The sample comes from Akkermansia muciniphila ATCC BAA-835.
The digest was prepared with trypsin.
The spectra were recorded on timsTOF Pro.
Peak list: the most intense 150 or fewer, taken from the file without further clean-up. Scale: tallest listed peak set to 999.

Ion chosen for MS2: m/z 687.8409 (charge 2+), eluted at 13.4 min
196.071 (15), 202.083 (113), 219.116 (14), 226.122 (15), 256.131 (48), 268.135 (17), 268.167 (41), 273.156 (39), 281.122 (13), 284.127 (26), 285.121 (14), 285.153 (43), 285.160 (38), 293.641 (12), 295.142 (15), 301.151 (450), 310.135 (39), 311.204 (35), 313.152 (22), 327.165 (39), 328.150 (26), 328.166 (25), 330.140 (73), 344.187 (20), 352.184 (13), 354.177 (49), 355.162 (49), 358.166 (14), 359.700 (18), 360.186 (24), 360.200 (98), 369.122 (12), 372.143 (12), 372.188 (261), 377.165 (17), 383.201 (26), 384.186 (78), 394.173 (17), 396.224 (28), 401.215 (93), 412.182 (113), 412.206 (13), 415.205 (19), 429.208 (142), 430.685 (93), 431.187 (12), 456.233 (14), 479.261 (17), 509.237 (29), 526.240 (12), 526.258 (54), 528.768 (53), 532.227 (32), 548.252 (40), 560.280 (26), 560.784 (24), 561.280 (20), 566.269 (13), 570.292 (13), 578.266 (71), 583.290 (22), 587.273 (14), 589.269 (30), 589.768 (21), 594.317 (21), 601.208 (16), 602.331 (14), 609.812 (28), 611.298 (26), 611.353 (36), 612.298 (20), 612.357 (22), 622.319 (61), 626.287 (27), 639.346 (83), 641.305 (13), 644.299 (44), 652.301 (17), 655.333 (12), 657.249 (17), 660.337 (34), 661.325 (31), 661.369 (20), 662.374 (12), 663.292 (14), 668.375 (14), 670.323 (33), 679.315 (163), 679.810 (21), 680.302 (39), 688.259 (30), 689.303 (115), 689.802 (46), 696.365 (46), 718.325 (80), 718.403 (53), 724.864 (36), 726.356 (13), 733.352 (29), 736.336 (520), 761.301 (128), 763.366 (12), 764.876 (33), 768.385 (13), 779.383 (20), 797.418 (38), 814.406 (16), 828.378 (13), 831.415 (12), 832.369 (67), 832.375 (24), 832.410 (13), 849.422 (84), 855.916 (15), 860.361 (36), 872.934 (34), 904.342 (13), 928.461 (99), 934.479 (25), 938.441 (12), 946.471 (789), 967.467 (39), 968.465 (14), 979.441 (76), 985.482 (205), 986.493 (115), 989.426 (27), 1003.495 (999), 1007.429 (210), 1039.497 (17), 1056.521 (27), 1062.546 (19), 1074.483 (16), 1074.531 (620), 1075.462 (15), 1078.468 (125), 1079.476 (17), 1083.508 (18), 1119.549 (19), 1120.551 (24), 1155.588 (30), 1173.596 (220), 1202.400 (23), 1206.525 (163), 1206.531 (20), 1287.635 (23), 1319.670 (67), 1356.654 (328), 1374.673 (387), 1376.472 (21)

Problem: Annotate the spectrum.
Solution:
| m/z | ion |
|---|---|
| 360.200 | y3+ +NAR |
| 578.266 | y4+ +W[Dioxidation] |
| 679.315 | y5+ +T |
| 736.336 | y6+ +G |
| 849.422 | y7+ +L |
| 946.471 | y8+ +P |
| 1003.495 | y9+ +G |
| 1074.531 | y10+ +A |
| 1173.596 | y11+ +V |
| 1287.635 | y12+ +N |
| 202.083 | b2+ +SN |
| 301.151 | b3+ +V |
| 372.188 | b4+ +A |
| 429.208 | b5+ +G |
| 526.258 | b6+ +P |
| 639.346 | b7+ +L |
| 696.365 | b8+ +G |
| 797.418 | b9+ +T |
| 718.325 | y6-H2O+ |
| 831.415 | y7-H2O+ |
| 928.461 | y8-H2O+ |
| 985.482 | y9-H2O+ |
| 1056.521 | y10-H2O+ |
| 528.768 | y10-H2O++ |
| 1155.588 | y11-H2O+ |
| 284.127 | b3-NH3+ |
| 354.177 | b4-H2O+ |
| 355.162 | b4-NH3+ |
| 412.182 | b5-NH3+ |
| 509.237 | b6-NH3+ |
| 622.319 | b7-NH3+ |
| 273.156 | a3+ |
| 401.215 | a5+ |
| 611.353 | a7+ |
| 668.375 | a8+ |
| 1374.673 | precursor+ |
| 268.167 | int GPL |
| 285.153 | int NVA |
| 612.357 | a7+ isotope |
| 986.493 | y9-H2O+ isotope |

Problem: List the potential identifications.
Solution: SNVAGPLGTW[Dioxidation]NAR
Estimated probability: 90%

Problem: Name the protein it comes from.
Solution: Outer membrane autotransporter barrel domain protein (Amuc_0687, B2UPY9), residues 982 to 994.

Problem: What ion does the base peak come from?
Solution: Ion: y9+. m/z: 1003.495. Corresponds to the last 9 residues (GPLGTWNAR), charge 1+.

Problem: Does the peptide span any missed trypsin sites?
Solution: Zero.

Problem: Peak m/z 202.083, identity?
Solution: What appears at m/z 202.083 is b2+, namely the first 2 residues (SN), charge 1+.